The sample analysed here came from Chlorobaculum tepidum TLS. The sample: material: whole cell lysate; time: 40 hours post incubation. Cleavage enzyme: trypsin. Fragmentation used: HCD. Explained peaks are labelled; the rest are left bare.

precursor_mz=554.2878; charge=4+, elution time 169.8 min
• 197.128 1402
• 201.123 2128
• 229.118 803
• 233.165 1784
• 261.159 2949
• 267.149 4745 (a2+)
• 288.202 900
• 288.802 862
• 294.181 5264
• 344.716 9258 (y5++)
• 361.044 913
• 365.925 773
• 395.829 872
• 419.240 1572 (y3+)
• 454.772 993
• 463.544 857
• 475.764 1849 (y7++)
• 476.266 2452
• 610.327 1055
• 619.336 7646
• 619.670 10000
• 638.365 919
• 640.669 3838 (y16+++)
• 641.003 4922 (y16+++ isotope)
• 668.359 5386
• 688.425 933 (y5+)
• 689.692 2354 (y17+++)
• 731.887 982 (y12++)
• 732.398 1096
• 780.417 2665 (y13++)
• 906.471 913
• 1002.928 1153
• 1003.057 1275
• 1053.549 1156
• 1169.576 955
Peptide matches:
1. FFGM[Oxidation]RPVLANDFDLRPFR, probable
Modifications: oxidation on M4
Calculated monoisotopic mass: 2213.1204 Da
Error: +0.8 ppm
Bonds covered: 7 of 17
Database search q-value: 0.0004
Source protein: Lipoprotein (CT1178, Q8KD76)
Position in protein: 203-220
Organism: Chlorobaculum tepidum
Observed mass: 2213.122 Da
Residues the ladder does not order: G3-R5, V7-D11, F12-D13, L14-R15, P16-R18